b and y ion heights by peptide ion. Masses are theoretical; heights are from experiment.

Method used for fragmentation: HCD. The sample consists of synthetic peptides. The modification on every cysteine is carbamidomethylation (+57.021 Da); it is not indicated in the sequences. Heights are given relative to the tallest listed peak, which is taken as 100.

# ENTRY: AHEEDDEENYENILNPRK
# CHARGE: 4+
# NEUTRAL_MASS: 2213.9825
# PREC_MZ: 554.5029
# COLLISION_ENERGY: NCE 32
MZ  Height  label
147.113  9  y1
200.637  5  y3^2
209.103  58  b2
257.658  3  y4^2
291.611  5  b5^2
303.214  2  y2
314.200  9  y5^2
338.146  32  b3
349.125  3  b6^2
370.742  7  y6^2
382.880  5  y9^3
400.267  65  y3
413.646  2  b7^2
427.764  27  y7^2
467.188  28  b4
492.285  41  y8^2
514.310  68  y4
573.817  63  y9^2
582.215  44  b5
627.394  96  y5
630.838  69  y10^2
695.360  27  y11^2
697.242  100  b6
740.478  23  y6
759.881  2  y12^2
826.285  65  b7
854.521  43  y7
955.328  13  b8
983.563  27  y8
1069.370  10  b9
//

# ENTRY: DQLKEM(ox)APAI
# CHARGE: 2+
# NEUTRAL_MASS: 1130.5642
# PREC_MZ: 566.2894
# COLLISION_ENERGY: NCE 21
MZ  Height  label
132.102  11  y1
203.139  2  y2
244.093  43  b2
300.192  100  y3
357.177  16  b3
371.229  15  y4
416.697  13  b7^2
465.223  53  b8^2
485.272  2  b4
500.742  90  b9^2
508.776  2  y9^2
518.264  2  y5
614.314  2  b5
647.307  4  y6
761.350  12  b6
775.402  24  y7
832.387  96  b7
888.486  30  y8
1000.477  26  b9
//

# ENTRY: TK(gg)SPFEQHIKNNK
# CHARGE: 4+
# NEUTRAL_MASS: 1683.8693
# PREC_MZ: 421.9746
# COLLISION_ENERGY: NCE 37
MZ  Height  label
131.081  5  y2^2
147.113  100  y1
261.156  63  y2
344.193  48  b2
375.199  84  y3
377.222  34  y6^2
418.891  13  y10^3
431.225  58  b3
441.251  7  y7^2
503.294  99  y4
505.773  25  y8^2
579.307  44  y9^2
616.378  59  y5
627.833  28  y10^2
671.349  18  y11^2
753.437  45  y6
881.495  8  y7
1010.538  9  y8
//

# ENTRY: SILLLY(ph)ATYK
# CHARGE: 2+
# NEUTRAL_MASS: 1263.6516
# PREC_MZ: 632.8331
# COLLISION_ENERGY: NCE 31
MZ  Height  label
147.113  7  y1
201.123  79  b2
310.176  9  y2
314.207  52  b3
411.224  10  y3
419.691  4  y6^2
427.292  7  b4
476.233  8  y7^2
482.261  13  y4
725.291  48  y5
838.375  100  y6
951.459  77  y7
1064.543  55  y8
//

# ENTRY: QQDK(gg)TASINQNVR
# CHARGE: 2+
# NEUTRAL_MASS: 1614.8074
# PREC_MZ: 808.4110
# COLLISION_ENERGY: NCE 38
MZ  Height  label
175.119  22  y1
257.124  5  b2
388.230  9  y3
516.289  14  y4
630.332  44  y5
743.416  27  y6
830.448  66  y7
901.485  91  y8
1002.533  100  y9
1244.671  16  y10
1359.698  30  y11
//

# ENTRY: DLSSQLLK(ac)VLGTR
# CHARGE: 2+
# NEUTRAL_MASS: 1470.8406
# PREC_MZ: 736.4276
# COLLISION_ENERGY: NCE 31
MZ  Height  label
175.119  9  y1
229.118  35  b2
276.167  9  y2
316.150  16  b3
333.188  59  y3
403.182  2  b4
414.769  2  y7^2
446.272  42  y4
471.311  2  y8^2
531.241  8  b5
545.341  51  y5
644.325  15  b6
715.446  77  y6
757.409  5  b7
828.530  100  y7
927.515  5  b8
941.614  77  y8
1026.583  3  b9
1069.673  30  y9
1139.667  4  b10
1156.705  28  y10
1243.737  29  y11
//

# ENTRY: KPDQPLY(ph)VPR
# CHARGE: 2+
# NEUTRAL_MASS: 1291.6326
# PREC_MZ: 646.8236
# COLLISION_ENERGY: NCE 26
MZ  Height  label
175.119  4  y1
226.155  62  b2
272.172  18  y2
341.182  48  b3
371.240  8  y3
412.707  6  y6^2
469.241  27  b4
476.736  1  y7^2
582.776  67  y9^2
614.270  8  y4
679.377  4  b6
727.354  4  y5
824.407  100  y6
922.407  6  b7
952.465  20  y7
1021.475  14  b8
1067.492  62  y8
1118.528  2  b9
1164.545  25  y9
//

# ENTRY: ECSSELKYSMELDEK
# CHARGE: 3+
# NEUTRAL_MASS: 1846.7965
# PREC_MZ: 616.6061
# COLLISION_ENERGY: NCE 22
MZ  Height  label
147.113  4  y1
276.155  18  y2
290.081  12  b2
317.158  1  y5^2
377.113  2  b3
382.678  6  y6^2
391.182  7  y3
426.194  7  y7^2
504.266  17  y4
507.726  6  y8^2
571.774  20  y9^2
593.187  2  b5
628.316  38  y10^2
633.309  34  y5
672.776  1  b11^2
692.837  16  y11^2
706.271  2  b6
736.353  40  y12^2
764.349  24  y6
779.869  100  y13^2
786.831  2  b13^2
834.366  2  b7
851.382  21  y7
859.884  5  y14^2
997.430  1  b8
1014.445  11  y8
1142.540  1  y9
//

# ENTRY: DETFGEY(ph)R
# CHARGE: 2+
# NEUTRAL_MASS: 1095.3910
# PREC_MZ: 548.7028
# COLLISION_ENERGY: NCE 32
MZ  Height  label
175.119  11  y1
245.077  40  b2
346.124  12  b3
376.144  7  y5^2
418.149  18  y2
426.668  2  y6^2
547.191  9  y3
604.213  100  y4
751.281  60  y5
852.329  42  y6
//

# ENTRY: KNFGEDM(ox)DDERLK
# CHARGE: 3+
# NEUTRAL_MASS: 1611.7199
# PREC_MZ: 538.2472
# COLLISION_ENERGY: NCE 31
MZ  Height  label
147.113  37  y1
208.653  10  y3^2
243.145  13  b2
260.197  6  y2
273.174  28  y4^2
330.687  33  y5^2
346.156  4  b6^2
388.201  9  y6^2
390.214  13  b3
416.298  12  y3
419.674  3  b7^2
447.235  4  b4
461.719  34  y7^2
519.232  22  y8^2
545.341  39  y4
576.278  15  b5
583.753  6  y9^2
612.264  52  y10^2
660.367  34  y5
677.272  18  b11^2
685.798  70  y11^2
691.305  51  b6
742.820  100  y12^2
775.394  40  y6
922.430  7  y7
953.367  4  b8
1037.457  7  y8
1068.394  3  b9
1223.521  12  y10
//

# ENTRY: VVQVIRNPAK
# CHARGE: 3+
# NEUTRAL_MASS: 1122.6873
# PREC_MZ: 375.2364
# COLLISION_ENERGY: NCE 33
MZ  Height  label
147.113  88  y1
199.144  27  b2
218.150  16  y2
315.203  26  y3
327.203  11  b3
349.719  5  y6^2
399.253  20  y7^2
429.246  12  y4
463.283  33  y8^2
512.817  15  y9^2
585.347  33  y5
698.431  100  y6
797.499  99  y7
809.499  6  b7
925.558  12  y8
//

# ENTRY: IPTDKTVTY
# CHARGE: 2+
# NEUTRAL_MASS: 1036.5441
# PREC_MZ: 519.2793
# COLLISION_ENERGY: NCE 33
MZ  Height  label
182.081  27  y1
211.144  7  b2
283.129  25  y2
312.192  1  b3
462.737  100  y8^2
611.340  4  y5
656.361  1  b6
726.367  13  y6
755.430  2  b7
827.415  31  y7
856.477  2  b8
924.467  23  y8
//